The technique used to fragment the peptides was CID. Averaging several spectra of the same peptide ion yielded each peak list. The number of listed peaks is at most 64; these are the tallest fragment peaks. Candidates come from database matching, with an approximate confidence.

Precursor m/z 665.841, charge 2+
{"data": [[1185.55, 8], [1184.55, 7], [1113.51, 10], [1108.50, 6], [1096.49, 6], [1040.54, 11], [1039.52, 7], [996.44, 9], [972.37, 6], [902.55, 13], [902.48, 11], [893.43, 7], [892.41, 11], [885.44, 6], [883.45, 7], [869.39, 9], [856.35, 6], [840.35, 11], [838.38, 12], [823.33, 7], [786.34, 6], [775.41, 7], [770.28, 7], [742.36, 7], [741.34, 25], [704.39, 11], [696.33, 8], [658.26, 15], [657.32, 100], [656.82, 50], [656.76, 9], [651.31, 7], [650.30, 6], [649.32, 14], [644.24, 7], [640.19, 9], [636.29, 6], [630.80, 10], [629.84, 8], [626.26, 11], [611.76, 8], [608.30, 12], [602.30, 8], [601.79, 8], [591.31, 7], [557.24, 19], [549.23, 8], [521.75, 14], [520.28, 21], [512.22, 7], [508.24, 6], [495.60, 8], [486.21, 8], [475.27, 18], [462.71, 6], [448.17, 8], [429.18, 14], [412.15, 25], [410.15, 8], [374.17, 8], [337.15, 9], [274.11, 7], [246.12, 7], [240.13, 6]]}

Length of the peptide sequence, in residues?
It contains 12 residues.

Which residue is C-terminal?
Lysine (K).

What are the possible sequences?
QYHQALDASVAK (prob. 0.99)

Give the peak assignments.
{"274.11": "b2-H2O", "337.15": "HQA internal", "412.15": "b3-NH3", "429.18": "b3", "475.27": "y5", "520.28": "y10²⁺", "557.24": "b4", "601.79": "y11²⁺", "602.30": "y11²⁺ isotope", "656.82": "precursor-H2O²⁺", "657.32": "precursor-NH3²⁺", "741.34": "b6", "838.38": "b7-H2O", "856.35": "b7", "885.44": "y9-NH3", "902.48": "y9", "996.44": "b9-H2O", "1039.52": "y10", "1096.49": "b10-NH3", "1113.51": "b10", "1184.55": "b11", "1185.55": "y11-NH3"}